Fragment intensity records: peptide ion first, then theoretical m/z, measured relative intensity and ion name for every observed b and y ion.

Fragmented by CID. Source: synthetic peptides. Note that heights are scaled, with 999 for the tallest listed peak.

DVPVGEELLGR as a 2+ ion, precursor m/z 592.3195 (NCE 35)
{215.10, 20} "b2"
{232.14, 20} "y2"
{345.22, 10} "y3"
{485.27, 999} "y9++"
{773.42, 30} "y7"
{952.50, 30} "b9"
{969.54, 70} "y9"

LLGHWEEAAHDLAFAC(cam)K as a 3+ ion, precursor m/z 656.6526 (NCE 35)
{227.18, 30} "b2"
{307.14, 50} "y2"
{378.18, 40} "y3"
{421.26, 60} "b4"
{481.23, 290} "y8++"
{504.25, 10} "b9++"
{516.75, 80} "y9++"
{525.25, 130} "y4"
{552.27, 140} "y10++"
{572.78, 140} "b10++"
{596.29, 160} "y5"
{607.34, 100} "b5"
{616.79, 80} "y11++"
{630.29, 360} "b11++"
{681.31, 100} "y12++"
{686.84, 110} "b12++"
{709.37, 200} "y6"
{722.35, 230} "b13++"
{736.38, 60} "b6"
{774.35, 549} "y13++"
{795.89, 140} "b14++"
{824.40, 330} "y7"
{831.41, 190} "b15++"
{842.88, 130} "y14++"
{865.42, 100} "b7"
{871.39, 999} "y15++"
{911.42, 100} "b16++"
{927.93, 70} "y16++"
{936.46, 50} "b8"
{961.46, 70} "y8"
{1007.49, 180} "b9"
{1032.49, 30} "y9"
{1103.53, 20} "y10"

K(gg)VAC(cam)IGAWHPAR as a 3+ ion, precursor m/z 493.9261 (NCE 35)
{175.12, 40} "y1"
{240.64, 50} "y4++"
{246.16, 30} "y2"
{333.68, 80} "y5++"
{342.21, 150} "b2"
{343.21, 390} "y3"
{369.20, 40} "y6++"
{372.20, 40} "b6++"
{397.71, 120} "y7++"
{407.72, 40} "b7++"
{413.25, 80} "b3"
{454.25, 90} "y8++"
{480.27, 250} "y4"
{534.26, 140} "y9++"
{569.78, 999} "y10++"
{573.28, 50} "b4"
{617.81, 60} "b10++"
{619.32, 150} "y11++"
{653.33, 50} "b11++"
{666.35, 240} "y5"
{686.37, 40} "b5"
{737.38, 40} "y6"
{743.39, 30} "b6"
{794.41, 90} "y7"
{814.42, 100} "b7"
{907.49, 20} "y8"
{1000.50, 40} "b8"